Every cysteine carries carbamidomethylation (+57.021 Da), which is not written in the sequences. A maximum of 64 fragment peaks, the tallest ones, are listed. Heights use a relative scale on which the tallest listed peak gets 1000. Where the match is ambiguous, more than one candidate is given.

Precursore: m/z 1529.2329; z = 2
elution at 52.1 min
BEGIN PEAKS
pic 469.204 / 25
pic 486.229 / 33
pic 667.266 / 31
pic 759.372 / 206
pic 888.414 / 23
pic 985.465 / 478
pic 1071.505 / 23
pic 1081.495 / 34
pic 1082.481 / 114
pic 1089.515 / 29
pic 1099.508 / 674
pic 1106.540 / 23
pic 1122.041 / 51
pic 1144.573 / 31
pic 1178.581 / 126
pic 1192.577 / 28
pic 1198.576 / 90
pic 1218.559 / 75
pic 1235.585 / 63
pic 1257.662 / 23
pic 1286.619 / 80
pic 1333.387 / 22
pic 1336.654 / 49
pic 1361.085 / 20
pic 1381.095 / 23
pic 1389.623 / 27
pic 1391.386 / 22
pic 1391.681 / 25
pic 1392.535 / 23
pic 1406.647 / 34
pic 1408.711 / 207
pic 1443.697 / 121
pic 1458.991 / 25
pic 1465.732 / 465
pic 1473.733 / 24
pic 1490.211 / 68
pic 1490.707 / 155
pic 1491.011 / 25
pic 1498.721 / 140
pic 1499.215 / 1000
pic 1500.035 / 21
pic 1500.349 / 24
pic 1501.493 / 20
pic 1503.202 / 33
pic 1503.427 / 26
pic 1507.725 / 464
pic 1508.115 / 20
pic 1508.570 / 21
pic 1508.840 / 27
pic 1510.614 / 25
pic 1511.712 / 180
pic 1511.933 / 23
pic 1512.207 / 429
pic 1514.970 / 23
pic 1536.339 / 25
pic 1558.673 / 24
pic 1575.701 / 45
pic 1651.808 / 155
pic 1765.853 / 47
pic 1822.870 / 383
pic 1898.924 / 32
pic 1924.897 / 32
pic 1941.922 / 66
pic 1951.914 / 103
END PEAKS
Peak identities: 759.372 is y7 | 888.414 is y8 | 985.465 is y9 | 1099.508 is y10 | 1198.576 is y11 | 1408.711 is y13 | 1465.732 is y14 | 1651.808 is y15 | 1765.853 is y16 | 1822.870 is y17 | 1951.914 is y18 | 1122.041 is y20 2+ | 1178.581 is y21 2+ | 1286.619 is y23 2+ | 1443.697 is y26 2+ | 486.229 is b4 | 1106.540 is b9 | 1235.585 is b10 | 1406.647 is b12 | 1081.495 is y10-H2O | 1082.481 is y10-NH3 | 1391.681 is y13-NH3 | 469.204 is b4-NH3 | 1089.515 is b9-NH3 | 1218.559 is b10-NH3 | 1389.623 is b12-NH3 | 1575.701 is b13-NH3 | 1941.922 is b17-NH3
Peptide candidates:
1. [+43.0058]-QSQVSELKYEGNWGPLVNPESQQGSPR, 55%
Observed mass: 3056.451 Da

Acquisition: Peptides were produced with trypsin as the protease. For these measurements the instrument was LTQ Orbitrap and fragmentation was done by CID.